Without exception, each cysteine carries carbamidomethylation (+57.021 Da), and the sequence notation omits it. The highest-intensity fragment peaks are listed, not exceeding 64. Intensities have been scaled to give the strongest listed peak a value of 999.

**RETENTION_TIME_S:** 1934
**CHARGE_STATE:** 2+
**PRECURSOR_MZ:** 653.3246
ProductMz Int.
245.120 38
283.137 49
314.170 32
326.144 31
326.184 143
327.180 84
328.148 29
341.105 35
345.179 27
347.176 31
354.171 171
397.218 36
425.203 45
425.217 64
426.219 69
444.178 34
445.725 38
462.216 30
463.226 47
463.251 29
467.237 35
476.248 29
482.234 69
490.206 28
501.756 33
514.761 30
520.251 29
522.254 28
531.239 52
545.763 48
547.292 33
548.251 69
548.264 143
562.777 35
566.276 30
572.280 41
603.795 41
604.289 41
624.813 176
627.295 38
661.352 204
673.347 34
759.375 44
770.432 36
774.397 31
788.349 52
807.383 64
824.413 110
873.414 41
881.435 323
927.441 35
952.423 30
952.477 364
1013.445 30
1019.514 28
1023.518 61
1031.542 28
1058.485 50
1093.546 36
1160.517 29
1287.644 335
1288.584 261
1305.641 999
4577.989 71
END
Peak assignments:
m/z 548.264: y5+
m/z 661.352: y6+
m/z 824.413: y7+
m/z 881.435: y8+
m/z 952.477: y9+
m/z 1023.518: y10+
m/z 624.813: y13++
m/z 283.137: b4+
m/z 354.171: b5+
m/z 425.217: b6+
m/z 482.234: b7+
m/z 1058.485: b12+
m/z 345.179: y3-NH3+
m/z 531.239: y5-NH3+
m/z 807.383: y7-NH3+
m/z 566.276: y12-H2O++
m/z 627.295: b8-H2O+
m/z 326.184: a5+
m/z 397.218: a6+
m/z 1305.641: parent+
Best match: GVS[Dehydrated]GAAGYIADNTK
Posterior probability: 0.85
Molecular formula: C56H88N16O20; Theoretical neutral mass: 1304.6361 Da; Mass error: -1.1 ppm; Explained intensity: 59%; Bonds covered: 8 of 13; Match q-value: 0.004; Source protein: Susd and RagB outer membrane lipoprotein (SAMN05444388_10227, A0A1M5IBB6); Protein's organism: Flavobacterium johnsoniae; Precursor neutral mass: 1304.635 Da; Stretches of unproven order: V2-G4, A10-N12, T13-K14

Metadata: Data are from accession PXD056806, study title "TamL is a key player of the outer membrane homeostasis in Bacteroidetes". Taxonomy: Flavobacterium johnsoniae. Sample details: medium: CYE medium. Proteins were proteolysed with trypsin. The experiment used timsTOF Pro as its mass spectrometer.